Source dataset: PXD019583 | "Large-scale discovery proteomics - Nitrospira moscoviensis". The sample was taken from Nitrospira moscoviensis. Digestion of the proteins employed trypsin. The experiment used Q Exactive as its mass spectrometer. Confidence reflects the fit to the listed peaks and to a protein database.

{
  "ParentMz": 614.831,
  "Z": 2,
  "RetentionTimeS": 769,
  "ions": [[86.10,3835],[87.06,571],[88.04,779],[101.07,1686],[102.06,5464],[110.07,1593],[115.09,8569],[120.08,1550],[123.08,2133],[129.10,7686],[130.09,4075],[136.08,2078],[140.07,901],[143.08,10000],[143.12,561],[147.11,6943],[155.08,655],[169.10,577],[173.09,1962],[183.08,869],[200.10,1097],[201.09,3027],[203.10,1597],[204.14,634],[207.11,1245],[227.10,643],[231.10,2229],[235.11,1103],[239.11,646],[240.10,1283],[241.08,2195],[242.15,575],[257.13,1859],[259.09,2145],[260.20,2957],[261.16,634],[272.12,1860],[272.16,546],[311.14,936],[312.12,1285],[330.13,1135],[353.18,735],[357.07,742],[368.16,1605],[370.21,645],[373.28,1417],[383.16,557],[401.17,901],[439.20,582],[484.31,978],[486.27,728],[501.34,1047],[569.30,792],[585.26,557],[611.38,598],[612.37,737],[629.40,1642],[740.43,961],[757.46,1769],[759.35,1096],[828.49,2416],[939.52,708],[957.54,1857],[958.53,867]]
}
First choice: AAEEAQQQLIK
Conf.: very high, 99%
Modifications: none; Share of listed intensity explained: 75%; Bonds covered: 9 of 10; Protein's organism: Nitrospira moscoviensis
Explained peaks: 143.08 (b2); 115.09 (a2); 129.10 (y1-18); 147.11 (y1); 102.06 (Imm-E); 130.09 (y1-17); 86.10 (Imm-L/I); 201.09 (AE internal); 260.20 (y2); 828.49 (y7); 231.10 (EE-28 internal); 241.08 (EE-18 internal); 259.09 (EE internal); 173.09 (AE-28 internal); 272.12 (b3); 257.13 (QQ internal); 957.54 (y8); 757.46 (y6); 101.07 (Imm-Q); 629.40 (y5); 373.28 (y3); 312.12 (AEE-18 internal); 330.13 (AEE internal); 200.10 (AQ internal); 501.34 (y4); 484.31 (y4-17); 740.43 (y6-17); 401.17 (b4); 183.08 (AE-18 internal); 612.37 (y5-17); 939.52 (y8-18); 370.21 (QQL internal); 242.15 (QL internal); 383.16 (b4-18)